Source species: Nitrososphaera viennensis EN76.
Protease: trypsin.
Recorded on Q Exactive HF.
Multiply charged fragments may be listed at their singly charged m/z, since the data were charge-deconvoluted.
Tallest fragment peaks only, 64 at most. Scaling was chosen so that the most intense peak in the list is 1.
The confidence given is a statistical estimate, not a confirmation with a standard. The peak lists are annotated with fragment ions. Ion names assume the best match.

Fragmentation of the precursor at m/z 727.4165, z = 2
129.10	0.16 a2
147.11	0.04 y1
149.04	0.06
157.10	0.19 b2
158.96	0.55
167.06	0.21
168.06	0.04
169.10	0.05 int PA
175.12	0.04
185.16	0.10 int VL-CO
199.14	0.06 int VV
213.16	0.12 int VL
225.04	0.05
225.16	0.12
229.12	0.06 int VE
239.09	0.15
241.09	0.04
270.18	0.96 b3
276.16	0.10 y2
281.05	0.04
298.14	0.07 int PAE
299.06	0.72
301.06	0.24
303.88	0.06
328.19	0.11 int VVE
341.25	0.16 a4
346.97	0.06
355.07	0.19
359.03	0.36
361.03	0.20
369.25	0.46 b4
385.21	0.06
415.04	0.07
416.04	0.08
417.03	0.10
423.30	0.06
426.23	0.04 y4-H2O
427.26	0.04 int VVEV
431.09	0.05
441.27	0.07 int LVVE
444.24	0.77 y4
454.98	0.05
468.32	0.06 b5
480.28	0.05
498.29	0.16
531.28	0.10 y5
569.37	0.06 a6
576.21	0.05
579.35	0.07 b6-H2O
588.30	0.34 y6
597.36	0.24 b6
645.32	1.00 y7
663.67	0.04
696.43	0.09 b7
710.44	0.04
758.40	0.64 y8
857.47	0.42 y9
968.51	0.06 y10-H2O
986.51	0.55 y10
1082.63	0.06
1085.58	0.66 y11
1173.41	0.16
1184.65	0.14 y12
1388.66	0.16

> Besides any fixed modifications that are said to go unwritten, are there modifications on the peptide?
No reportable modification.

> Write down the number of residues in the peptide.
Its length is 15 residues.

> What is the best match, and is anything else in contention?
  GVLVVEVIGGSPAEK (99%)

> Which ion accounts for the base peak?
The peak at m/z 645.32 is y7: the last 7 residues (GGSPAEK), charge 1+.

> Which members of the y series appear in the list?
y1, y2, y4, y5, y6, y7, y8, y9, y10, y11 and y12.

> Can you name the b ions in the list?
b2, b3, b4, b5, b6 and b7.

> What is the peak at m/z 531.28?
The ion at m/z 531.28 is y5, corresponding to the last 5 residues (SPAEK), charge 1+.